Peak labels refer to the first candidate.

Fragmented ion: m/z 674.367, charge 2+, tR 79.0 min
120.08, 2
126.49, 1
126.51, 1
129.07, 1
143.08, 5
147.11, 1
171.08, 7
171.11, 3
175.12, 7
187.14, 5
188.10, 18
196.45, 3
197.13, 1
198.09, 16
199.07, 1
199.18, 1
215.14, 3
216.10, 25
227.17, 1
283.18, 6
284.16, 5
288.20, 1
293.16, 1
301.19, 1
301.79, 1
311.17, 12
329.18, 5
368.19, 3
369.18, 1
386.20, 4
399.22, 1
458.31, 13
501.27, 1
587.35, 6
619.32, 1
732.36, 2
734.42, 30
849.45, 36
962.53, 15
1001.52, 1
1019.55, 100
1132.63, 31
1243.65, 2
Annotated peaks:
  1019.55 y9
  849.45 y7
  1132.63 y10
  734.42 y6
  216.10 b2
  188.10 a2
  198.09 b2-H2O
  962.53 y8
  458.31 y4
  311.17 b3-H2O
  175.12 y1
  587.35 y5
  329.18 b3
  187.14 int. TI-CO
  386.20 b4
  368.19 b4-H2O
  171.11 int. IG
  215.14 int. TI
  120.08 immonium F
  288.20 y2
  369.18 b4-NH3
  399.22 int. IGLD
  199.18 int. LI-CO
  197.13 int. TI-H2O
  227.17 int. LI
  199.07 b2-NH3
  301.19 a3
  501.27 y9-H2O++
Top hit: NTIGLDFEGLIR (confident, 99%)
Modified residues: none
Chemical formula: C60H98N16O19
Cleavages seen: 9 of 11
Source protein: Aspartate aminotransferase (SMACR_08142, A0A8S8ZH96)
Position in protein: 186-197
Protein's organism: Sordaria macrospora
Residues the ladder does not order: N1-T2, G9-L10

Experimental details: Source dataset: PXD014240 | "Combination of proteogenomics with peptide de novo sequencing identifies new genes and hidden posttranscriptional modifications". The origin of the sample is Sordaria macrospora. Recorded for this sample: strain: R19027 (wild type); genotype: wild type; genome: PRJNA391581; material: mycelium; time: 7 days; medium: BMM liquid medium; method: trypsin digestion, pH 8. The digestion used trypsin.